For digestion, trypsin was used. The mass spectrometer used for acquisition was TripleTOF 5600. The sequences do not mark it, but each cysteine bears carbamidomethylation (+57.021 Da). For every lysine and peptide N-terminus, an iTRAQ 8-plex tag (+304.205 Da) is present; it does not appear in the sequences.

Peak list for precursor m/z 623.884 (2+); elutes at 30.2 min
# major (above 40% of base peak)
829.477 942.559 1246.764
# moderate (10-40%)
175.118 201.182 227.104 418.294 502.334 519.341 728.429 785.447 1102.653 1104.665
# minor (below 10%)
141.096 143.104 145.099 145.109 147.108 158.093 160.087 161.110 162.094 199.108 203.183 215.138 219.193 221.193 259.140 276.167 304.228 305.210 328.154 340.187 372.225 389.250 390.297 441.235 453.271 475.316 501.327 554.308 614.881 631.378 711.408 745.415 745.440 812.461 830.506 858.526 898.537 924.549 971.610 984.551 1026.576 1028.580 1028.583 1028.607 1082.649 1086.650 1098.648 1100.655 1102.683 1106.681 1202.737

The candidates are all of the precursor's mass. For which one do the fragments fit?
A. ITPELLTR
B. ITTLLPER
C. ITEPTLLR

Option A.

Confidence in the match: 0.99
What each peak is:
mz,ion
158.09,y1-NH3
175.12,y1
259.14,y2-NH3
276.17,y2
305.21,intact tag
340.19,internal PEL
372.23,y3-NH3
389.25,y3
390.30,a1
418.29,b1
441.24,internal TPEL
453.27,internal PELL
501.33,b2-H2O
502.33,y4
519.34,b2
614.88,prec-H2O++
631.38,y5
711.41,y6-NH3
728.43,y6
745.44,b4
812.46,y7-NH3
829.48,y7
858.53,b5
971.61,b6
1246.76,prec